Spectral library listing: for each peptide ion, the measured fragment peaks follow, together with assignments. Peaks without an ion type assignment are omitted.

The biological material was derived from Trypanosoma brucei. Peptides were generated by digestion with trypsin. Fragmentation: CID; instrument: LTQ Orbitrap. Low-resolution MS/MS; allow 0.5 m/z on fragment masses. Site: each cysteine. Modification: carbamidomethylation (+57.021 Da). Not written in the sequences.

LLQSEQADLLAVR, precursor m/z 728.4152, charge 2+
mass=885.49, height=100 <y8>
mass=1101.44, height=93 <y10>
mass=615.51, height=63 <y11^2>
mass=458.29, height=62 <y4>
mass=757.55, height=55 <y7>
mass=345.34, height=51 <y3>
mass=1111.59, height=44 <b10>
mass=571.24, height=42 <b5 or y5>
mass=686.38, height=35 <y6>
mass=998.71, height=34 <b9>
mass=1014.56, height=34 <y9>
mass=868.35, height=29 <b8-17>
mass=1102.37, height=26 <y10 iso1>
mass=1182.45, height=24 <b11>
mass=682.33, height=18 <b6-17>
mass=981.41, height=15 <b9-17>
mass=1083.46, height=14 <y10-18 or a10>
mass=1093.77, height=14 <b10-18>
mass=553.51, height=11 <y5-18 or b5-18>
mass=671.95, height=10 <y12^2>
mass=1263.56, height=9 <b12-18>
mass=1164.76, height=9 <b11-18>
mass=1183.61, height=9 <b11 iso1>
mass=424.08, height=8 <b4-18>
mass=886.52, height=8 <y8 iso1>
mass=1112.44, height=8 <b10 iso1>
mass=274.34, height=7 <y2>
mass=442.38, height=7 <b4>
Certainty: firm

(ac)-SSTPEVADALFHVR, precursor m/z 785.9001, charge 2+
mass=627.35, height=100 <y11^2>
mass=1253.79, height=55 <y11>
mass=928.52, height=49 <y8>
mass=558.40, height=45 <y4>
mass=742.55, height=36 <y6>
mass=857.57, height=29 <y7>
mass=929.58, height=28 <y8 iso1>
mass=1254.71, height=27 <y11 iso1>
mass=559.33, height=15 <y4 iso1>
mass=411.33, height=14 <y3>
mass=858.50, height=12 <y7 iso1>
mass=1396.66, height=11 <b13>
mass=678.04, height=10 <y12^2>
mass=671.49, height=10 <y5>
mass=995.55, height=9 <b10-18>
mass=397.17, height=8 <b4-18>
mass=1027.73, height=8 <y9>
mass=743.63, height=8 <y6 iso1>
mass=811.41, height=6 <b8-18>
Certainty: firm